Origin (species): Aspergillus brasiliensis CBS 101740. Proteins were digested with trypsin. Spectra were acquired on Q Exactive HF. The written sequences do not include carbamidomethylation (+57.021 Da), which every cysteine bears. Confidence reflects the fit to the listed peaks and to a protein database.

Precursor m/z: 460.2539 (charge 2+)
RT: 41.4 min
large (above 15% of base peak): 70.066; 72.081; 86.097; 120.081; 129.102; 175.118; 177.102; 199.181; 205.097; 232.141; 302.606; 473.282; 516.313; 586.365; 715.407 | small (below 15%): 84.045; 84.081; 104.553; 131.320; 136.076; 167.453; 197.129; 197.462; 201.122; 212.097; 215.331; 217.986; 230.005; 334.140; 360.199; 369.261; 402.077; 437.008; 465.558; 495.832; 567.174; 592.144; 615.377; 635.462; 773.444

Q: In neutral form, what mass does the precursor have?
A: Take the m/z, subtract 1.00728, multiply what remains by 2, and you get 918.493 Da.

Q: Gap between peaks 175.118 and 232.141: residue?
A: Gap of 57.023 observed, consistent with residue mass 57.021 for glycine (G).

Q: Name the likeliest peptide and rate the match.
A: GFEIIQGR (prob. 99%)

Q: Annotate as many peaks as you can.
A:
120.08: imm(F)
177.10: a2
86.10: imm(L/I)
205.10: b2
473.28: y4
715.41: y6
586.37: y5
175.12: y1
232.14: y2
360.20: y3
334.14: b3
84.05: imm(E-H2O)